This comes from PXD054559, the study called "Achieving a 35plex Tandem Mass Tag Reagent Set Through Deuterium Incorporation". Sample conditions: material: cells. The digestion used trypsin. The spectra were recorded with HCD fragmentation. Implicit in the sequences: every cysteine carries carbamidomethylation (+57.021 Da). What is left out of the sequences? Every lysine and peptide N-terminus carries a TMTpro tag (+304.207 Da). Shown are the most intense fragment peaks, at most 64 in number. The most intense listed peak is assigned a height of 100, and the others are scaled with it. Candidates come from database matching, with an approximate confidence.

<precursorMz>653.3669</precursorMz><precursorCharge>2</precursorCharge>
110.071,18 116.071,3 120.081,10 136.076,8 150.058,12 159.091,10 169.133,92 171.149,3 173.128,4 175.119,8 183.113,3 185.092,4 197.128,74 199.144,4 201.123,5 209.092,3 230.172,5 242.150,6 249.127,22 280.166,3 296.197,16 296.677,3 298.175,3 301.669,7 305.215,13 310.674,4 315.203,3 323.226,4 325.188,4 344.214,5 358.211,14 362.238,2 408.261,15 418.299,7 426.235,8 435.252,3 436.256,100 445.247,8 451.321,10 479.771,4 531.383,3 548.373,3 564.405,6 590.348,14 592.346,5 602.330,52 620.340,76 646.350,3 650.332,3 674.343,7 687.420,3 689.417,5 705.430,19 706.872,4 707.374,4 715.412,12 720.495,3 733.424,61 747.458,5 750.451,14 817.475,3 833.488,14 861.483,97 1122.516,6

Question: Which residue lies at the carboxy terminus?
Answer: Residue: methionine (M).

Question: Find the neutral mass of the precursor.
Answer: With 1.00728 as the proton mass, (m/z − 1.00728) × 2 = 1304.719 Da.

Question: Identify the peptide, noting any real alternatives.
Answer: MPSLQPVVM
Confidence: confident

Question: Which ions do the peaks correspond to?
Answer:
150.058  y1
249.127  y2
445.247  y4
436.256  b1
620.340  b3
733.424  b4
861.483  b5
602.330  b3-H2O
715.412  b4-H2O
408.261  a1
592.346  a3
705.430  a4
833.488  a5
169.133  int. PV-CO
171.149  int. VV-CO
173.128  int. SL-CO
183.113  int. SL-H2O
185.092  int. PS
197.128  int. PV
199.144  int. VV
201.123  int. SL
242.150  int. LQ
280.166  int. PSL-H2O
296.197  int. PVV
298.175  int. PSL
325.188  int. QPV
426.235  int. PSLQ
305.215  intact tag

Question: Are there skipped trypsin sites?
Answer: None were missed.

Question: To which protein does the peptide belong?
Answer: Negative elongation factor B (NELFB, Q8WX92), residues 106 to 114.

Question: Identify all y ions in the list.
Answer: y1, y2 and y4.